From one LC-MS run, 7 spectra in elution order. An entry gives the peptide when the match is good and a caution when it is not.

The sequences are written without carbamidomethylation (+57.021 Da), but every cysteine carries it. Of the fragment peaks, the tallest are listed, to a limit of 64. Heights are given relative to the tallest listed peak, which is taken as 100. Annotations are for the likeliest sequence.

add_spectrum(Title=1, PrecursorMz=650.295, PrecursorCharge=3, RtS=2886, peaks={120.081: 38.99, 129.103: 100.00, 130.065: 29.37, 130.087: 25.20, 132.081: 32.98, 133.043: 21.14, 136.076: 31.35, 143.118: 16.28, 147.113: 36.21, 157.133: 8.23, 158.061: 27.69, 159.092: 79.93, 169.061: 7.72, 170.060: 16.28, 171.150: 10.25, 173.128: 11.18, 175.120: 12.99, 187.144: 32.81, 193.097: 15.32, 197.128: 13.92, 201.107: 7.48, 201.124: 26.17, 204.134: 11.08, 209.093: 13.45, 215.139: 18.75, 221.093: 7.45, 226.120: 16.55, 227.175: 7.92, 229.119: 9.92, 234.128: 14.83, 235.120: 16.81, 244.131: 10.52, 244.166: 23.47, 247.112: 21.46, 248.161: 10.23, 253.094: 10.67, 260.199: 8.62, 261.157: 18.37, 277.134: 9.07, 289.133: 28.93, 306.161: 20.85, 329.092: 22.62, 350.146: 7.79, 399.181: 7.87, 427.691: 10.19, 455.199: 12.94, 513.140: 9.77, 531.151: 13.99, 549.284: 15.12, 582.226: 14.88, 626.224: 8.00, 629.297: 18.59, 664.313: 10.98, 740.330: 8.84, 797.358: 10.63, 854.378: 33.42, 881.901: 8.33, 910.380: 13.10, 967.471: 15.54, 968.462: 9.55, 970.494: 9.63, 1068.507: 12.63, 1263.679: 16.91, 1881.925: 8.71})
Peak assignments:
  120.081 imm F
  129.103 y1-H2O
  130.087 y1-NH3
  133.043 imm C(cam)
  147.113 y1
  159.092 imm W
  244.131 y2-NH3
  261.157 y2
  306.161 a2
  350.146 internal PHN[+0.9840]
  455.199 b7-NH3 2+
  549.284 y4
  664.313 y5
  881.901 y14 2+
  910.380 y7
Match: WFDKPHN[+0.9840]LMDDCKNK
Match probability: 80%
Neutral mass: 1947.863 Da

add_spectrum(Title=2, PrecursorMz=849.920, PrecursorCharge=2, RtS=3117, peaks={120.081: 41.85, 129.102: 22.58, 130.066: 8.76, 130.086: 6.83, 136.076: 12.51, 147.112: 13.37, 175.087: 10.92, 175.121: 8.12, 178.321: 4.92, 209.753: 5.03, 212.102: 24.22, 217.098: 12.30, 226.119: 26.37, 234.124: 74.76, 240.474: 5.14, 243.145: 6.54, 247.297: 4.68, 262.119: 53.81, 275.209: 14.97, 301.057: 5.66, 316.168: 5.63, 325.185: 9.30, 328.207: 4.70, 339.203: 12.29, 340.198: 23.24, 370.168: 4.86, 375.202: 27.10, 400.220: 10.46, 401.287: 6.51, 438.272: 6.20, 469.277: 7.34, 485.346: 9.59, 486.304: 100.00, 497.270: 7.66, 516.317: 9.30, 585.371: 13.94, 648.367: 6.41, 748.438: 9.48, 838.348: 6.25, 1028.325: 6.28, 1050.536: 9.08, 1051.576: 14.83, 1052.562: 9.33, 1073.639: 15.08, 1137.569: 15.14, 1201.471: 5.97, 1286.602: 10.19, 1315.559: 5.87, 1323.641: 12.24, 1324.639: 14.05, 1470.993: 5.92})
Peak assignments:
  120.081 imm F
  129.102 y1-H2O
  130.086 y1-NH3
  136.076 imm Y
  147.112 y1
  212.102 internal PN
  234.124 a2
  243.145 internal NK
  262.119 b2
  275.209 y2
  340.198 internal PNK
  375.202 b3
  469.277 y4-NH3
  486.304 y4
  585.371 y5
  748.438 y6
  1050.536 y9
  1137.569 y10
  1323.641 y12
  1324.639 y12 iso1
Match: NFIGESCAAYVPNKK at M+1
Match probability: 99%
Neutral mass: 1697.825 Da (M+1 peak)

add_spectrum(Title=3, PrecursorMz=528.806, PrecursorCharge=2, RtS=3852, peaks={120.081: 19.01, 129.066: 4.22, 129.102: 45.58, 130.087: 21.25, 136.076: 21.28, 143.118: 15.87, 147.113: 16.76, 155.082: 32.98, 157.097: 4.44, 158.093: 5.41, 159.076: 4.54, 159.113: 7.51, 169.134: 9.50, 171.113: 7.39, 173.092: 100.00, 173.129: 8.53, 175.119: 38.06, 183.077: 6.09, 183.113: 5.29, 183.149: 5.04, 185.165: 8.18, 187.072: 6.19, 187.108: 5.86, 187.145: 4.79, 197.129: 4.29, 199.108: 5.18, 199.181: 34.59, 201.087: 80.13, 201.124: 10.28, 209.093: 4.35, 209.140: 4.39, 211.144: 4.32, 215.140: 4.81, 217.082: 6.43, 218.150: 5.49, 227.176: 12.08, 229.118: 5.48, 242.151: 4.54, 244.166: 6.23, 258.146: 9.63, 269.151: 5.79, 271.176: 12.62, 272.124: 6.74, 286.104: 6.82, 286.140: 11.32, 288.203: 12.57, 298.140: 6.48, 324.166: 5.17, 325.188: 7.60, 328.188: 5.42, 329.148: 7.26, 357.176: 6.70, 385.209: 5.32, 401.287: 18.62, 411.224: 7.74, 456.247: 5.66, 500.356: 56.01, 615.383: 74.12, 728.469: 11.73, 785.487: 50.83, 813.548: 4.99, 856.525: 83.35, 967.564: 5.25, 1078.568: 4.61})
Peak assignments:
  129.066 internal AG
  143.118 internal GI-CO
  158.093 y1-NH3
  171.113 internal GI
  173.092 a2
  175.119 y1
  183.077 b2-H2O
  199.181 internal II-CO
  201.087 b2
  201.124 internal ID-CO
  227.176 internal II
  229.118 internal ID
  242.151 internal AGI
  271.176 y2-NH3
  272.124 b3
  286.140 internal GID
  288.203 y2
  328.188 internal IDV
  329.148 b4
  357.176 internal AGID
  385.209 internal GIDV
  401.287 y3
  500.356 y4
  615.383 y5
  728.469 y6
  785.487 y7
  856.525 y8
  967.564 y9-H2O
Match: AEAGIDVIIR
Match probability: 99%
Neutral mass: 1055.597 Da; Specificity: one end was not made by the enzyme

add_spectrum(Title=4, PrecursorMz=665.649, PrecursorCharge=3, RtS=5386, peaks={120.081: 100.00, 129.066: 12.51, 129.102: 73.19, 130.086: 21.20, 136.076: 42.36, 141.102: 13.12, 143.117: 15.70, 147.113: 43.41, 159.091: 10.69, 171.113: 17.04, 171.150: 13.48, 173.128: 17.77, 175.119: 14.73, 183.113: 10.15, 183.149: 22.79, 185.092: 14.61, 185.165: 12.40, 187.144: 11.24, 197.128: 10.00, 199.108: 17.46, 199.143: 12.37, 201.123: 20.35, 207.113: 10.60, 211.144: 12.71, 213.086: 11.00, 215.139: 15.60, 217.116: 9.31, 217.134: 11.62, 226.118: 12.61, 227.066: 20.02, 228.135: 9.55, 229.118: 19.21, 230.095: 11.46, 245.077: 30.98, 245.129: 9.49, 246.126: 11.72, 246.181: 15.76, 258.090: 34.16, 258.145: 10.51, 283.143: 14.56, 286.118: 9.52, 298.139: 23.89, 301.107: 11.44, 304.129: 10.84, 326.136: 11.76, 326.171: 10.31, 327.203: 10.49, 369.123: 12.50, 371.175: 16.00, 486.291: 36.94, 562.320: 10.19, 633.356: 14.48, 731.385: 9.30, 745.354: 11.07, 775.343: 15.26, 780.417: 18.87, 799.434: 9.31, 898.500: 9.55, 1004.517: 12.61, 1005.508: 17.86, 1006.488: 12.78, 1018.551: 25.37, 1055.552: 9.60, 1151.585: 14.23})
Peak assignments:
  120.081 imm F
  129.102 y1-H2O
  130.086 y1-NH3
  147.113 y1
  227.066 b2-H2O
  245.077 b2
  246.181 y2
  326.136 b3-H2O
  326.171 internal VEP
  371.175 internal PCI
  562.320 y5
  633.356 y6
  1004.517 y9
  1151.585 y10
Match: Q[+0.9840]DVEPCIFSHFATTNVK at M+1
Match probability: 90%
Neutral mass: 1993.925 Da (M+1 peak)

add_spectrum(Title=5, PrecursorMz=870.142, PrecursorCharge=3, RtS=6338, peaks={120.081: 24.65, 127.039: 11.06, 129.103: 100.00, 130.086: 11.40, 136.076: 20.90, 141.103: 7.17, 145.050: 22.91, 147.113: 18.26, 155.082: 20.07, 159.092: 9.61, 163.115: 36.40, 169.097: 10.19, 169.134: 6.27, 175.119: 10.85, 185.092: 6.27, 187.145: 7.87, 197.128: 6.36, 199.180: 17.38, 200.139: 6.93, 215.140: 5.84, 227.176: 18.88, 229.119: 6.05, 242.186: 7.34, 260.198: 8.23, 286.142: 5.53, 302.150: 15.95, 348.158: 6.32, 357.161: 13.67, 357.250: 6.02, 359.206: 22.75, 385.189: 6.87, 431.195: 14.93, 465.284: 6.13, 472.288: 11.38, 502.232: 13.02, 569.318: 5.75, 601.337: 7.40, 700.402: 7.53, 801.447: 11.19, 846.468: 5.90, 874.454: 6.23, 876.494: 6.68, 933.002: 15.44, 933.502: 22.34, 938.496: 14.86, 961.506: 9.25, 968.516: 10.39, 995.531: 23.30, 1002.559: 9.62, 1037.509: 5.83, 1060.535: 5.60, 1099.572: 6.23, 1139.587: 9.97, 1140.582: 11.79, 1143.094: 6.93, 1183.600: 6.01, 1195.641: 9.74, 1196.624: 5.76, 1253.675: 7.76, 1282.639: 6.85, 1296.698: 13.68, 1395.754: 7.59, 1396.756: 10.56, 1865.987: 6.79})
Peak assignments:
  120.081 imm F
  175.119 y1
  242.186 b2
  302.150 internal PGF
  348.158 internal FEA
  357.161 internal PVC
  359.206 y3
  431.195 internal PGFE
  472.288 y4
  502.232 internal PGFEA
  601.337 y5
  700.402 y6
  801.447 y7
  933.002 y17 2+
  933.502 y17 2+ iso1
  938.496 y8
  968.516 y18 2+
  995.531 y9
  1099.572 b10
  1183.600 y22 2+
  1195.641 y11
  1296.698 y12
  1395.754 y13
  1396.756 y13 iso1
Match: LKPGFEAPVCIVTSIGHTVEIPSR at M+1
Match probability: 99%
Neutral mass: 2607.404 Da (M+1 peak)

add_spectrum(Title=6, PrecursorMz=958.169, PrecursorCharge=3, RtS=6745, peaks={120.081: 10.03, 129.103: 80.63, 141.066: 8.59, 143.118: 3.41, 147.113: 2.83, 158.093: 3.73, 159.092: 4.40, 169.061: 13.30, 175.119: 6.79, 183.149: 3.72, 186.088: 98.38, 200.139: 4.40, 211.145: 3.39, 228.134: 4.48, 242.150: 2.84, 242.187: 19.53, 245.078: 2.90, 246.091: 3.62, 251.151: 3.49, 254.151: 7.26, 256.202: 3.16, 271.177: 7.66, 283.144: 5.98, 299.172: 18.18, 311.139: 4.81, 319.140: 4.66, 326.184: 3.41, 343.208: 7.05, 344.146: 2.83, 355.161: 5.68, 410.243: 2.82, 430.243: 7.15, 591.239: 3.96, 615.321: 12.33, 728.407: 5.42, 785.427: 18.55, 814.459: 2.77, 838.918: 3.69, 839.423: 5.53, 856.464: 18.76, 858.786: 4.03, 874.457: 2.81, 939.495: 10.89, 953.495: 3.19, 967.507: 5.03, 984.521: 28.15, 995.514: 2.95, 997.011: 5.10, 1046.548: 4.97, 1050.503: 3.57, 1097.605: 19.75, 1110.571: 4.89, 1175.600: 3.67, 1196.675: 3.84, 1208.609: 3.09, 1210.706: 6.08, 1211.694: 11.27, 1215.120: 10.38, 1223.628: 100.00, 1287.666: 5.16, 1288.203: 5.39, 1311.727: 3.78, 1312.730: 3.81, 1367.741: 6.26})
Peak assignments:
  120.081 imm F
  158.093 a2
  169.061 b2-NH3
  175.119 y1
  186.088 b2
  228.134 internal GLG
  242.150 internal QI
  299.172 internal LGQ
  319.140 internal FGN
  326.184 y3-NH3
  343.208 y3
  355.161 internal PEQ
  430.243 y4
  615.321 y6
  728.407 y7
  785.427 y8
  838.918 b15 2+
  839.423 b15 2+ iso1
  856.464 y9
  939.495 y18 2+
  984.521 y10
  995.514 b9
  997.011 y19 2+
  1097.605 y11
  1196.675 y12
  1367.741 y14
Match: ANVKPEQIDEVIFGNVIQAGLGQSPAR plus a sodium ion in place of a proton (+21.982 Da), site not determined
Match probability: 90%
Neutral mass: 2871.485 Da

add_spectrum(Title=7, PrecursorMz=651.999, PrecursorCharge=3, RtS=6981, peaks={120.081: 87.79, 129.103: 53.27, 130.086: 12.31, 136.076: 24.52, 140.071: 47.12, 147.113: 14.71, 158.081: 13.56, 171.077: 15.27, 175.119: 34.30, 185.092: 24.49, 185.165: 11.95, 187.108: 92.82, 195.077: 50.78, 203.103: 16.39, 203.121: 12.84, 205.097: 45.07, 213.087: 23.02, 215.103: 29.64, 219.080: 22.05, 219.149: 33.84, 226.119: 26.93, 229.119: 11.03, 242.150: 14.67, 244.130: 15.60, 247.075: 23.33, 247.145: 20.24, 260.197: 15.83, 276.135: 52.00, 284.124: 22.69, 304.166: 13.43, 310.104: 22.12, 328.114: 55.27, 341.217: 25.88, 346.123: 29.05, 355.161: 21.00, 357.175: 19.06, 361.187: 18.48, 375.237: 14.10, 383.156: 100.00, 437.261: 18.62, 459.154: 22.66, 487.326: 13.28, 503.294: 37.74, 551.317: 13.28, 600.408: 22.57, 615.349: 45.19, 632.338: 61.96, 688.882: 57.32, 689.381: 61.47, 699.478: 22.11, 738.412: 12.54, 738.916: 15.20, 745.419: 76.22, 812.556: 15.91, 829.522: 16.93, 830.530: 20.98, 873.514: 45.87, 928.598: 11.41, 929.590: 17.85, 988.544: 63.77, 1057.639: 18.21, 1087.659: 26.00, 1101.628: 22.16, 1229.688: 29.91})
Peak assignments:
  120.081 imm F
  175.119 y1
  203.103 a2
  213.087 b2-H2O
  242.150 internal GAL
  276.135 internal FGA
  304.166 internal VFG
  328.114 b3-H2O
  346.123 b3
  357.175 internal GALD
  375.237 y3
  437.261 y7 2+
  459.154 b4-H2O
  503.294 y4
  551.317 y9 2+
  615.349 y11 2+
  632.338 y5
  688.882 y12 2+
  689.381 y12 2+ iso1
  738.412 y13 2+
  738.916 y13 2+ iso1
  745.419 y6
  873.514 y7
  988.544 y8
  1101.628 y9
  1229.688 y11
Match: ETDMVFGALDKLEQSIR at M+2
Match probability: 99%
Neutral mass: 1952.975 Da (M+2 peak)

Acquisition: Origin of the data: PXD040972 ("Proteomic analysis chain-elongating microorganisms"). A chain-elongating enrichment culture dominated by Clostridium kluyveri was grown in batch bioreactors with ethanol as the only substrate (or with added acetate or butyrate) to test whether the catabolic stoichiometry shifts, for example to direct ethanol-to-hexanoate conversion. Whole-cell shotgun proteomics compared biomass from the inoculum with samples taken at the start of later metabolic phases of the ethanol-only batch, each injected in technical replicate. Cleaved with trypsin. Fragmentation was carried out by HCD, with Q Exactive as the instrument.